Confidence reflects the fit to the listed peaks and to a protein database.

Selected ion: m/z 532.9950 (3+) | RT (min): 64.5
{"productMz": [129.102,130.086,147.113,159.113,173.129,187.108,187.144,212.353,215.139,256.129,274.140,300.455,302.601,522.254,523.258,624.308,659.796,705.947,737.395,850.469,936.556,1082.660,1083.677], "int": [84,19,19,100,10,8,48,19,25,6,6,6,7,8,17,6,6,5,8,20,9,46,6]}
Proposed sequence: SVSIKPLEDRIVIK (0.90)
Calculated mass: 1595.9610 Da
Bond coverage: 4 of 13
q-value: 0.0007
Stretches of unproven order: S1-V2, I4-K5, P6-I13
Fragment assignments: y1 at 147.11, y9 at 1082.66, b2 at 187.11, b3 at 274.14, y1-H2O at 129.10, y1-NH3 at 130.09, b3-H2O at 256.13, a2 at 159.11

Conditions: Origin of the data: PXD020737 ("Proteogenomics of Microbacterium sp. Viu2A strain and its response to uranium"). The sample originates from Microbacterium sp. The sample: strain: Viu2A. The protease here was trypsin. These spectra were measured on Q Exactive HF.